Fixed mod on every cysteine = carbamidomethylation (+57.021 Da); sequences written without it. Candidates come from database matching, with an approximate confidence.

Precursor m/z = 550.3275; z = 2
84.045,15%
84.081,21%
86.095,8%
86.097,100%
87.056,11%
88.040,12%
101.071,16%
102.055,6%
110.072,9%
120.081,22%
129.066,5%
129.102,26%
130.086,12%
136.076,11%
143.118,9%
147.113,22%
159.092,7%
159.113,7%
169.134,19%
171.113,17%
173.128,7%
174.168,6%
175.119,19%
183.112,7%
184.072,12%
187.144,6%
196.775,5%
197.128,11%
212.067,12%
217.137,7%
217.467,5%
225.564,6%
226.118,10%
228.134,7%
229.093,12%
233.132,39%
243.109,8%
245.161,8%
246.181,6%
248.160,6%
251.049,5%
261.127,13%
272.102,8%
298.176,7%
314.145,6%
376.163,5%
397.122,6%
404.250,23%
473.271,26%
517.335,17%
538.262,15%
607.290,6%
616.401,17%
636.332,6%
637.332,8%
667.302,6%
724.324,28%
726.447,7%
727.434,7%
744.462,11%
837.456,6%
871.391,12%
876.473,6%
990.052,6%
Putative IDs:
#1 LGGQQVISAVK | almost certain, 99%
Chemical formula: C48H86N14O15; Bonds covered: 8 of 10; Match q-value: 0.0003; Order taken from the database: L1-G2, S8-A9
Peak identities: 147.113 -> y1, 246.181 -> y2, 404.250 -> y4, 517.335 -> y5, 616.401 -> y6, 744.462 -> y7, 171.113 -> b2, 228.134 -> b3, 129.102 -> y1-H2O, 130.086 -> y1-NH3, 726.447 -> y7-H2O, 727.434 -> y7-NH3, 143.118 -> a2, 243.109 -> int. GGQ, 314.145 -> int. GQQ, 84.045 -> Imm-Q-NH3, 84.081 -> Imm-K-NH3, 86.097 -> Imm-L/I, 101.071 -> Imm-Q

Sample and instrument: The sample was obtained from Dicentrarchus labrax. Experimental condition: material: liver; time: 85 days of feeding. Proteolysis: trypsin. The instrument was Q Exactive.